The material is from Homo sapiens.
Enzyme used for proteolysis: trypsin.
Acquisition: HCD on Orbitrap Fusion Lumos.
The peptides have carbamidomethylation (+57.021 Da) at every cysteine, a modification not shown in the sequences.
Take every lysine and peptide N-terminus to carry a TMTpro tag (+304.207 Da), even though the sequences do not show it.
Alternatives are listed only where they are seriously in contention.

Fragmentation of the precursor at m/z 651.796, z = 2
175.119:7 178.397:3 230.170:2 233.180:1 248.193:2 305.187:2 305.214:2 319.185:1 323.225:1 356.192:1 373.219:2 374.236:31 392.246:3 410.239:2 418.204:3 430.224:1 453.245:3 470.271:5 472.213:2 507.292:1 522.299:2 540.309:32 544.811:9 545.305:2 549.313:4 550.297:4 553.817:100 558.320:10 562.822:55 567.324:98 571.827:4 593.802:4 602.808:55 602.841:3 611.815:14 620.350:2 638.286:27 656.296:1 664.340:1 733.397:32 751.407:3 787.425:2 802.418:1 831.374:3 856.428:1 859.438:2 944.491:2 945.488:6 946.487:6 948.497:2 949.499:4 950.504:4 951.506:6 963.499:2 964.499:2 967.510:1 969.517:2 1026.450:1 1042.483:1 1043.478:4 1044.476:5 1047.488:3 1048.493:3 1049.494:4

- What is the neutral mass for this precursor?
  Using (m/z − 1.00728) × 2, the mass is 1301.577 Da.

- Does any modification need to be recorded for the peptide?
  Yes, it carries phosphorylation on S1 and phosphorylation on S3.

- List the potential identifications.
  S[+79.9663]PS[+79.9663]PPPTR (secure, 99%)

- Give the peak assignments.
  y1 at 175.119 | y3 at 373.219 | y4 at 470.271 | y5 at 567.324 | y7 at 831.374 | b1 at 472.213 | y3-NH3 at 356.192 | y4-NH3 at 453.245 | y5-H2O at 549.313 | y5-NH3 at 550.297 | y7-H3PO4 at 733.397 | b3-H3PO4 at 638.286 | p-H3PO4^2+ at 602.808 | cleaved tag at 305.214